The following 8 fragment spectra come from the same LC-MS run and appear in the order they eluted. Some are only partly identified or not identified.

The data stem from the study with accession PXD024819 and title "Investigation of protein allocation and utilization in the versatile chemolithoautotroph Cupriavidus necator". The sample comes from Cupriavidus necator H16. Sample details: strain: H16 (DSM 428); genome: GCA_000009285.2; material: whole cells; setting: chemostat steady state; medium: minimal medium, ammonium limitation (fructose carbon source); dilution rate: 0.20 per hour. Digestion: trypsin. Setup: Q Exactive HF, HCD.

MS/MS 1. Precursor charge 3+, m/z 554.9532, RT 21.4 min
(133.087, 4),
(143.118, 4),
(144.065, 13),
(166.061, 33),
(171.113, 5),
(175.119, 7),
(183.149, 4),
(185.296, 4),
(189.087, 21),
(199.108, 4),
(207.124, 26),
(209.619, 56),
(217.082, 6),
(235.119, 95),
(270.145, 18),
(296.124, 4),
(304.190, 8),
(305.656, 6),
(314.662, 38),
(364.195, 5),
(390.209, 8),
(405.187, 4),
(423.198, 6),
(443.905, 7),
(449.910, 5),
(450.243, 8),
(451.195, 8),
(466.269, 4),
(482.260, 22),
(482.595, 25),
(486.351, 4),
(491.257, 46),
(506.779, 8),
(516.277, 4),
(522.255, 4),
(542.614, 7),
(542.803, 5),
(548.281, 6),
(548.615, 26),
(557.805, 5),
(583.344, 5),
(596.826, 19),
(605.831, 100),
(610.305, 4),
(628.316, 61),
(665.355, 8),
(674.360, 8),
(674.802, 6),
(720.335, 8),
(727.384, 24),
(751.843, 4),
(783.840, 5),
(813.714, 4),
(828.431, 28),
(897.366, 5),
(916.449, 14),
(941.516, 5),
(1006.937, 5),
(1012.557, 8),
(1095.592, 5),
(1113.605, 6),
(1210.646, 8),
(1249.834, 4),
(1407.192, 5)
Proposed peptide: DTPHPTALTVHTQSR selected as M+2
Estimated probability: 99%
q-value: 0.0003
Measured neutral mass: 1661.838 Da (M+2 peak)
Order not fixed by the main ion series: D1-T2, Q13-S14
Identified fragments: internal-TP-CO = 171.113, y1 = 175.119, a2 = 189.087, internal-TP = 199.108, internal-PH-CO = 207.124, b2 = 217.082, internal-PH = 235.119, internal-PTA = 270.145, b3-H2O = 296.124, y5-H2O++ = 305.656, y5++ = 314.662, y6++ = 364.195, y3 = 390.209, a4 = 423.198, y12+++ = 449.910, y12+++ isotope = 450.243, b4 = 451.195, y13+++ = 482.260, y13+++ isotope = 482.595, y4 = 491.257, y9++ = 506.779, prec-H2O+++ = 548.281, prec-NH3+++ = 548.615, internal-PTALTV = 583.344, y11-H2O++ = 596.826, y11++ = 605.831, y5-H2O = 610.305, y5 = 628.316, y12-H2O++ = 665.355, y12++ = 674.360, b7 = 720.335, y6 = 727.384, y7 = 828.431, b9-H2O = 916.449, y8 = 941.516, y9 = 1012.557, y10-H2O = 1095.592, y10 = 1113.605, y11 = 1210.646

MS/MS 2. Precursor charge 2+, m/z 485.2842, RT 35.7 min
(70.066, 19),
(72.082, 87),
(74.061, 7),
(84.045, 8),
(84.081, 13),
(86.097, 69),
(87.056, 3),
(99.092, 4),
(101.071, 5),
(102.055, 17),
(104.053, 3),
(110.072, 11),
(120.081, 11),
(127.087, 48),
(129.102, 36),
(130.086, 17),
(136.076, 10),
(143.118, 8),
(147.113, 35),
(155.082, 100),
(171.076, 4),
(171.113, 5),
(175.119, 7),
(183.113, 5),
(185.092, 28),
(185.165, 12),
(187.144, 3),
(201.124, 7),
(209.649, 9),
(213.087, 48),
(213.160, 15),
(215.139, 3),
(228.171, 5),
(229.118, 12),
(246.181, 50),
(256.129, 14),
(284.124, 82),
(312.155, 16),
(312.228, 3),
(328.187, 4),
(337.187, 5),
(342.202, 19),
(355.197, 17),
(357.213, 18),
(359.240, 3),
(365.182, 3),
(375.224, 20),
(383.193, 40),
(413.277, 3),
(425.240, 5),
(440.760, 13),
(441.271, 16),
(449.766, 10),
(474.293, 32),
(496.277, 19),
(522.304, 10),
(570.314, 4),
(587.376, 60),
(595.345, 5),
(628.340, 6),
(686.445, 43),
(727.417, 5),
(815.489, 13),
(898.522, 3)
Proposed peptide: no reliable match
Measured neutral mass: 968.554 Da

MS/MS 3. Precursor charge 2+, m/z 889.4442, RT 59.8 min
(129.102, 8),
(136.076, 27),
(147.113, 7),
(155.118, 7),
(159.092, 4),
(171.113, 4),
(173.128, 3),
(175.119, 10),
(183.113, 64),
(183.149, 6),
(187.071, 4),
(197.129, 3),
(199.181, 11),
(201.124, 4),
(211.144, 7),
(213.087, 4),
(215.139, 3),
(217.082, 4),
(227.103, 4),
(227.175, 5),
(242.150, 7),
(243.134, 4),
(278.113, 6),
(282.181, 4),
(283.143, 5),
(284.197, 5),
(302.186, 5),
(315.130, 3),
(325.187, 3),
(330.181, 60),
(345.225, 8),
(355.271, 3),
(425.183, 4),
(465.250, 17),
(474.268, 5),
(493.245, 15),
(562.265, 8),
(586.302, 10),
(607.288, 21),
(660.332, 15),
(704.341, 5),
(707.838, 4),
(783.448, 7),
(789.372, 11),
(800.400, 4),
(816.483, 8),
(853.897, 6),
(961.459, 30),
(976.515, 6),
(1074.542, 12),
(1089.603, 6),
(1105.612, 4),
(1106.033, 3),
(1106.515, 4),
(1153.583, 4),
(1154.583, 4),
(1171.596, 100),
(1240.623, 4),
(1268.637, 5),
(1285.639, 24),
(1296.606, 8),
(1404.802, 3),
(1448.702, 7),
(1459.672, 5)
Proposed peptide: (+26)-VGFYNPLATEGEEGLR
Estimated probability: 90%
Error: +3.1 ppm
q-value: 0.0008
Measured neutral mass: 1776.874 Da
Order not fixed by the main ion series: V1-G2, A8-T9, G11-E12, G14-L15
Identified fragments: immonium Y = 136.076, a2 = 155.118, internal-GL = 171.113, y1 = 175.119, b2 = 183.113, internal-PL-CO = 183.149, internal-EG = 187.071, internal-PL = 211.144, internal-YN = 278.113, internal-PLA = 282.181, a3 = 302.186, internal-NPL = 325.187, b3 = 330.181, y3 = 345.225, internal-FYN = 425.183, a4 = 465.250, y4 = 474.268, b4 = 493.245, y11++ = 586.302, b5 = 607.288, y6 = 660.332, b6 = 704.341, y7 = 789.372, b7-NH3 = 800.400, y9 = 961.459, y10 = 1074.542, y11-H2O = 1153.583, y11-H2O isotope = 1154.583, y11 = 1171.596, y12 = 1285.639, y13 = 1448.702

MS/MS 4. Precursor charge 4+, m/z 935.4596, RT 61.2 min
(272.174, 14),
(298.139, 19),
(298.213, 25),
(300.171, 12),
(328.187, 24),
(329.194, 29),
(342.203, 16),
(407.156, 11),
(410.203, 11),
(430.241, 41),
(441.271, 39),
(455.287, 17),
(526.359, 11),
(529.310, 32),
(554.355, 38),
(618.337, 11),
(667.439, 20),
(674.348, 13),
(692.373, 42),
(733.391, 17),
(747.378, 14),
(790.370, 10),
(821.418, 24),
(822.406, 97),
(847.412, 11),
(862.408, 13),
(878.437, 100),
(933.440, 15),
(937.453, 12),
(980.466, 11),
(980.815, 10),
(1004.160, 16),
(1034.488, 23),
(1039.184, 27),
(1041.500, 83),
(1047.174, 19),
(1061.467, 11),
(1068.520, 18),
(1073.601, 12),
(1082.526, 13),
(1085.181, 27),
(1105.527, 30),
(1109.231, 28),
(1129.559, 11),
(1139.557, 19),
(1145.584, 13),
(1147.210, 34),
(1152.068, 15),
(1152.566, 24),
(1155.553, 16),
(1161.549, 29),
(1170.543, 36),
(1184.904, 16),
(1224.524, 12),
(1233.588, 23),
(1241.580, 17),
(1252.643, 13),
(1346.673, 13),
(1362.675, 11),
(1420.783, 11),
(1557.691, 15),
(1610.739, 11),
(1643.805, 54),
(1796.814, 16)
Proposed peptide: AIIWDEASQGVKFEYQDIPAELQATADEWREK selected as M+2
Estimated probability: 85%
Not ruled out: other (confidence 15%)
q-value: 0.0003
Measured neutral mass: 3737.809 Da (M+2 peak)
Order not fixed by the main ion series: A1-I2, D5-I18, P19-E21, W29-K32
Identified fragments: internal-PAE = 298.139, b3 = 298.213, internal-YQD = 407.156, y4 = 618.337, y5 = 747.378, y14++ = 822.406, y6 = 862.408, y7 = 933.440, y8 = 1034.488, y28+++ = 1085.181, y9 = 1105.527, y29+++ = 1147.210, b11-H2O = 1152.566, y30+++ = 1184.904, y10 = 1233.588, y11 = 1346.673, y14 = 1643.805

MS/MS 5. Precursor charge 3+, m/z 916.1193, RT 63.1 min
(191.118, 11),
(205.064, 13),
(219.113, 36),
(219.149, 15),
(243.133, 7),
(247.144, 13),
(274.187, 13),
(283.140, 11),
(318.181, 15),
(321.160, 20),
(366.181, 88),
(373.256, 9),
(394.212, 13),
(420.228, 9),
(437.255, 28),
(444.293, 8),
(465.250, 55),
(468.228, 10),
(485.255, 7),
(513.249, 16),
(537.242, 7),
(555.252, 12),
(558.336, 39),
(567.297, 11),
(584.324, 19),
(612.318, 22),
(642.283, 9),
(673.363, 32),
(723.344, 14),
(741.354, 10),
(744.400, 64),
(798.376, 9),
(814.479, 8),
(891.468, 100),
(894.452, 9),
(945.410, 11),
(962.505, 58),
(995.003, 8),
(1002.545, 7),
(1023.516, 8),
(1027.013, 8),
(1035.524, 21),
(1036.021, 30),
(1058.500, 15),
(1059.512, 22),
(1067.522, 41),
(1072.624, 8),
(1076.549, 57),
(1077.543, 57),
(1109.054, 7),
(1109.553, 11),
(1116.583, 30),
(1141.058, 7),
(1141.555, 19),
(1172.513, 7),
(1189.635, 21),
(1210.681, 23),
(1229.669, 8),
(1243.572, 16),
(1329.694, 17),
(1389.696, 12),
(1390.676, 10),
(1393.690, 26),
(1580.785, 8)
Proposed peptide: FAFVFPGQGSQSVGM(ox)LNAFADNAVVR selected as M+1
Estimated probability: 99%
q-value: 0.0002
Measured neutral mass: 2745.336 Da (M+1 peak)
Order not fixed by the main ion series: F1-A2, P6-Q8, G9-V13, G14-M15, V25-R26
Identified fragments: a2 = 191.118, internal-GM(ox) = 205.064, b2 = 219.113, internal-FV-CO = 219.149, internal-FV = 247.144, y2 = 274.187, internal-PGQ = 283.140, internal-AFV = 318.181, b3 = 366.181, y3 = 373.256, internal-FVF = 394.212, a4 = 437.255, y4 = 444.293, b4 = 465.250, internal-PGQGSQ = 555.252, y5 = 558.336, a5 = 584.324, b5 = 612.318, y6 = 673.363, y7 = 744.400, y8 = 891.468, b8 = 894.452, y9 = 962.505, y21-CH4SO++ = 1035.524, y21-CH4SO++ isotope = 1036.021, y21++ = 1067.522, y10 = 1076.549, y10 isotope = 1077.543, y22-CH4SO++ = 1109.054, y22-CH4SO++ isotope = 1109.553, y22++ = 1141.058, y22++ isotope = 1141.555, y11 = 1189.635, y13-CH4SO = 1329.694, y13 = 1393.690

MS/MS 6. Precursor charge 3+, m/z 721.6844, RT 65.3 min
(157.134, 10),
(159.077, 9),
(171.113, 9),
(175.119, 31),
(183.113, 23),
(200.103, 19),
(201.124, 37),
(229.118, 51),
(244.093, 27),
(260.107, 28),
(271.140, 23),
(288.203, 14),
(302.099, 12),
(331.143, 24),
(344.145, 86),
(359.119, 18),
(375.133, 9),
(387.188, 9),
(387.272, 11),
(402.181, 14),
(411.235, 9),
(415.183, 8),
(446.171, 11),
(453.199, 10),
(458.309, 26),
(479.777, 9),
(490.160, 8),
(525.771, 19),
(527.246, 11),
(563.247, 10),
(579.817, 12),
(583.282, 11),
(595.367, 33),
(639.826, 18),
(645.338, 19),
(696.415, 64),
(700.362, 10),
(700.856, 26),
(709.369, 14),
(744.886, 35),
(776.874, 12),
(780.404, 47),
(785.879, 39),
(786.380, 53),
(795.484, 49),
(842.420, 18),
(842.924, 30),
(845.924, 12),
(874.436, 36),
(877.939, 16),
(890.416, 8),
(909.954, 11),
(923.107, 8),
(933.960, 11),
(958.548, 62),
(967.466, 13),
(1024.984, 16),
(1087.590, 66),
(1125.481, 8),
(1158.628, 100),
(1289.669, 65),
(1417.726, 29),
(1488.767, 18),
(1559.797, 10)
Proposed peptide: LDDAGMAAQMAEYVTHAVLR selected as M+1
Estimated probability: 99%
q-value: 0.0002
Measured neutral mass: 2162.031 Da (M+1 peak)
Order not fixed by the main ion series: none
Identified fragments: internal-AV = 171.113, y1 = 175.119, internal-AQ = 200.103, a2 = 201.124, b2 = 229.118, internal-DAG = 244.093, internal-QM = 260.107, internal-AAQ = 271.140, y2 = 288.203, internal-DDA = 302.099, internal-AQM = 331.143, b3 = 344.145, internal-DDAG = 359.119, internal-DAGM = 375.133, a4 = 387.188, y3 = 387.272, internal-MAAQ = 402.181, b4 = 415.183, y4 = 458.309, y8++ = 479.777, y10++ = 579.817, y5 = 595.367, y11++ = 645.338, y6 = 696.415, y12-H2O++ = 700.362, y12-NH3++ = 700.856, y12++ = 709.369, y13++ = 744.886, y14++ = 780.404, y7 = 795.484, y15++ = 845.924, y16++ = 874.436, y17++ = 909.954, y8 = 958.548, y18++ = 967.466, y19++ = 1024.984, y9 = 1087.590, y10 = 1158.628, y11 = 1289.669, y12 = 1417.726, y13 = 1488.767, y14 = 1559.797

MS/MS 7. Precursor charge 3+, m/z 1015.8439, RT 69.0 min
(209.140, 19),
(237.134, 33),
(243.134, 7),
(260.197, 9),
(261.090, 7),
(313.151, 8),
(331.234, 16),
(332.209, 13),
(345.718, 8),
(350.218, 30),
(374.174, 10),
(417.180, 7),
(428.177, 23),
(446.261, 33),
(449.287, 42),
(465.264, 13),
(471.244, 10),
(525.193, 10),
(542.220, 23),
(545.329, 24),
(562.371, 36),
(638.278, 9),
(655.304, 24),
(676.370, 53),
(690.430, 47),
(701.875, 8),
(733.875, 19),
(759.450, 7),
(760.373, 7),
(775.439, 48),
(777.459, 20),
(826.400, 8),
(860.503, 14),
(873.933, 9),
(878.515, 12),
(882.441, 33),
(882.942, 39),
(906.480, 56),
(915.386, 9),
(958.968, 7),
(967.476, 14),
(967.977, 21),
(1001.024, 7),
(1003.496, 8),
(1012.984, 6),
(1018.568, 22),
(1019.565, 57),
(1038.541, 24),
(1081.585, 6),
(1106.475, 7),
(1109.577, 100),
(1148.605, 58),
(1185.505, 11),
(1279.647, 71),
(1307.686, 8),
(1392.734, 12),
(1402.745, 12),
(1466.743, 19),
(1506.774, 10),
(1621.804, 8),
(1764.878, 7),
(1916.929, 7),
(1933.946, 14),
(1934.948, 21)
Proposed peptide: HVIVLQSTC(cam)APTNDNLMELMVMVDALK selected as M+3
Estimated probability: 98%
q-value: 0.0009
Measured neutral mass: 3044.510 Da (M+3 peak)
Order not fixed by the main ion series: H1-V2, P11-T12, L26-K27
Identified fragments: a2 = 209.140, b2 = 237.134, internal-EL = 243.134, y2 = 260.197, internal-ME = 261.090, internal-PTN = 313.151, y3 = 331.234, b3-H2O = 332.209, b6++ = 345.718, b3 = 350.218, internal-LME = 374.174, internal-MVDA = 417.180, internal-PTND = 428.177, y4 = 446.261, b4 = 449.287, internal-PTNDN = 542.220, y5 = 545.329, b5 = 562.371, internal-PTNDNL = 655.304, y6 = 676.370, b6 = 690.430, b7-H2O = 759.450, y7 = 775.439, b7 = 777.459, b8-H2O = 860.503, b16-NH3++ = 873.933, b8 = 878.515, b16++ = 882.441, b16++ isotope = 882.942, y8 = 906.480, y17-NH3++ = 958.968, y17++ = 967.476, y17++ isotope = 967.977, y9 = 1019.565, b9 = 1038.541, a10 = 1081.585, b10 = 1109.577, y10 = 1148.605, y11 = 1279.647, b12 = 1307.686, y12 = 1392.734, y13 = 1506.774, y14 = 1621.804, y17-NH3 = 1916.929, y17 = 1933.946, y17 isotope = 1934.948

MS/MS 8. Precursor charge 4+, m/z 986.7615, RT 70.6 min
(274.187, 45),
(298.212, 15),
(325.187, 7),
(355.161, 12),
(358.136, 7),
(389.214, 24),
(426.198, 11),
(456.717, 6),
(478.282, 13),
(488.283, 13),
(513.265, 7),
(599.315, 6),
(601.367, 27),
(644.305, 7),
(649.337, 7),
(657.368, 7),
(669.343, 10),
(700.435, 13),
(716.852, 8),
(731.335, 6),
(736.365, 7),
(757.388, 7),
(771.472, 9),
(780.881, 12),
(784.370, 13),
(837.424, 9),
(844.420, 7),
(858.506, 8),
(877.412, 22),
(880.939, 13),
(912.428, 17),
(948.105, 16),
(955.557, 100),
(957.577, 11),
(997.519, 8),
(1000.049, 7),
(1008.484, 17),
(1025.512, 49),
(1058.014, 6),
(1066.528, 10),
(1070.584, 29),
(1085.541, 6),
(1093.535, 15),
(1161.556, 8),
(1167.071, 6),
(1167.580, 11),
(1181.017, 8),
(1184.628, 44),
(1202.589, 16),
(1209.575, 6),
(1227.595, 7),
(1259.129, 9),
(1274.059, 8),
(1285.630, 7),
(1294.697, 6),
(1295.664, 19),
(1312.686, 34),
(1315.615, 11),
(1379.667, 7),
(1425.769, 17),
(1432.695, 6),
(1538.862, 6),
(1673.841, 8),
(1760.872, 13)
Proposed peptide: QRQQQN(deam)QLPYFGALSPQEAFALLQNDPSAVLVDVR selected as M+2
Estimated probability: 80%
Not ruled out: other (confidence 20%)
Measured neutral mass: 3943.017 Da (M+2 peak)
Identified fragments: y2 = 274.187, internal-ALL = 298.212, internal-PQE = 355.161, internal-QND = 358.136, y3 = 389.214, internal-PQEA = 426.198, b7++ = 456.717, y9++ = 478.282, y4 = 488.283, b8++ = 513.265, y5 = 601.367, internal-PQEAFA = 644.305, internal-PYFGAL = 649.337, b5 = 669.343, y6 = 700.435, b11++ = 716.852, y7 = 771.472, b13++ = 780.881, b6 = 784.370, b14++ = 837.424, y8 = 858.506, b15++ = 880.939, b7 = 912.428, y9 = 955.557, a8 = 997.519, b8-NH3 = 1008.484, b8 = 1025.512, b18++ = 1058.014, y10 = 1070.584, b19++ = 1093.535, b20++ = 1167.071, b20++ isotope = 1167.580, y11 = 1184.628, b21++ = 1202.589, b22++ = 1259.129, b10 = 1285.630, y12-NH3 = 1295.664, y12 = 1312.686, y13 = 1425.769, b11 = 1432.695, y14 = 1538.862, b14 = 1673.841, b15 = 1760.872